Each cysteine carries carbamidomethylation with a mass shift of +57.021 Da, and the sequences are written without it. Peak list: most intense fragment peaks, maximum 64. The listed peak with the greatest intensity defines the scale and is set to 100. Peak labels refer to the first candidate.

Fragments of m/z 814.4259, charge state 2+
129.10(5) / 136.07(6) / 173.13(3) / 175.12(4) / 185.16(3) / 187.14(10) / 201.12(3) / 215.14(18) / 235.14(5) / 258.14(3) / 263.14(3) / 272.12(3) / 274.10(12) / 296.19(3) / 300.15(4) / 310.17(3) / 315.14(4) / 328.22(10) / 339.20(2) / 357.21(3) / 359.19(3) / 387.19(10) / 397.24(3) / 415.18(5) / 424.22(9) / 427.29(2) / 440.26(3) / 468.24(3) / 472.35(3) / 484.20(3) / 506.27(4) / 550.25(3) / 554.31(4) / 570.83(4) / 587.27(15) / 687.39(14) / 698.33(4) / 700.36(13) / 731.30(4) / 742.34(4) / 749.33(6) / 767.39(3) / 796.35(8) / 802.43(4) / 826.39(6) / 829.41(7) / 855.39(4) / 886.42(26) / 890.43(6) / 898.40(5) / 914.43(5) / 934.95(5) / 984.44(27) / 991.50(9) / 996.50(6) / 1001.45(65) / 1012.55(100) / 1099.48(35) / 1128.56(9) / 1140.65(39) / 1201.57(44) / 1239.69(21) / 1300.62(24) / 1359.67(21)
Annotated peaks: 310.17 = y2, 424.22 = y3, 587.27 = y4, 700.36 = y5, 829.41 = y6, 886.42 = y7, 1001.45 = y8, 1201.57 = y10, 1300.62 = y11, 215.14 = b2, 328.22 = b3, 427.29 = b4, 129.10 = y1-H2O, 187.14 = a2, 300.15 = GEI internal, 136.07 = immonium Y
Call: TIIVTVN[+0.9840]GEIYNYK
Assignment confidence: 99%
Modifications: deamidation on N7
Molecular formula: C75H118N16O24
Error: -8.1 ppm
Source protein: Glutamine amidotransferase type-2 domain-containing protein (PPAR00522_LOCUS8128, A0A7S0UXR1)
Position in protein: 69-82
Residues whose order the peaks leave open: T1-I2, T5-V6, Y13-K14

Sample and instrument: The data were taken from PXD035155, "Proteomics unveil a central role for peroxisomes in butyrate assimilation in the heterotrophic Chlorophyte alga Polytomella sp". Derived from Polytomella sp. SAG 198.80. The study asks which metabolic pathways let the non-photosynthetic green alga Polytomella sp. assimilate butyrate, a volatile fatty acid found in dark fermentation effluents. Cells were grown on acetate or butyrate at 1 gC/L, sampled in exponential phase and compared by label-free quantitative proteomics, with three biological replicates per carbon source. Sample conditions: strain: SAG 198.80; material: cells; medium: HAP medium with acetate (1 gC/L); time: exponential growth phase. The peptides result from digestion with trypsin. Acquired on Q Exactive HF.